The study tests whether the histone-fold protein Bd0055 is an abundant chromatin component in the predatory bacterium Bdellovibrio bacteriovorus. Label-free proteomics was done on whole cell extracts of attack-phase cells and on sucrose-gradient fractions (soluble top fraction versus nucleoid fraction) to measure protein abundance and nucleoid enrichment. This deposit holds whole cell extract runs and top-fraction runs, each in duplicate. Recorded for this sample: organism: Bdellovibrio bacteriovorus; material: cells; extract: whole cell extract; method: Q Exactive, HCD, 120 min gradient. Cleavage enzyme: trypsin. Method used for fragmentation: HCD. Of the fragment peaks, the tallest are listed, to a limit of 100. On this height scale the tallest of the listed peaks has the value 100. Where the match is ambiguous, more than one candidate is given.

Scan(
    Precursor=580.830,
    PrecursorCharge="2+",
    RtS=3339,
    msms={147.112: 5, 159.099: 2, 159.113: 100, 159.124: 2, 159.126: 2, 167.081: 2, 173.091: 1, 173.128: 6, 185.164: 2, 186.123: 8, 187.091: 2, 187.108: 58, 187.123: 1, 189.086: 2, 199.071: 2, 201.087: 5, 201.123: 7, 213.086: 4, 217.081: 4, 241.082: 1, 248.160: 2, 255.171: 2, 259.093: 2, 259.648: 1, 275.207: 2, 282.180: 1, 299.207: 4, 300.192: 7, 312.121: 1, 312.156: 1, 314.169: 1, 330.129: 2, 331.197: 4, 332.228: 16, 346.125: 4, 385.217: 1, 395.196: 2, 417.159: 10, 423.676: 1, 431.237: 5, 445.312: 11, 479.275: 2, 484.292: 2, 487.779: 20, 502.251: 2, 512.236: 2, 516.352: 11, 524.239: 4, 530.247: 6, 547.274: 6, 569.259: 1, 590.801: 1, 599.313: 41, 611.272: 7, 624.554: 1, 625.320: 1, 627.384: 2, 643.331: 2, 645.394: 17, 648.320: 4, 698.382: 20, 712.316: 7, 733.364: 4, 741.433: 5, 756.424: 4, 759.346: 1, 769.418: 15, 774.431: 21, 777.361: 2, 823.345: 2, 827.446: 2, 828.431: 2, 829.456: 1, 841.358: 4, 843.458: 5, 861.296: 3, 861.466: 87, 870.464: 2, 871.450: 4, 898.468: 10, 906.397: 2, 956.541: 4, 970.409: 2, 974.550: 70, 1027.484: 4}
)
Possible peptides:
#1 SVLSEEALGKK (prob. 99%)
Elemental formula: C50H89N13O18
Theoretical neutral mass: 1159.6449 Da
Share of listed intensity explained: 71%
Residues the ladder does not order: S1-V2
Fragment assignments: y1 147.112, a2 159.113, EA-CO internal 173.091, LS-CO internal 173.128, GK internal 186.123, b2 187.108, SE-CO internal 189.086, SE-H2O internal 199.071, EA internal 201.087, LS internal 201.123, SE internal 217.081, EE-H2O internal 241.082, EE internal 259.093, y2 275.207, b3-H2O 282.180, LGK internal 299.207, b3 300.192, EEA-H2O internal 312.121, EAL internal 314.169, EEA internal 330.129, y3 332.228, SEE internal 346.125, SEEA internal 417.159, y8++ 431.237, y4 445.312, y9++ 487.779, y5 516.352, y6-H2O 627.384, y6 645.394, y7-H2O 756.424, y7 774.431, y8-H2O 843.458, y8 861.466, y9-H2O 956.541, y9 974.550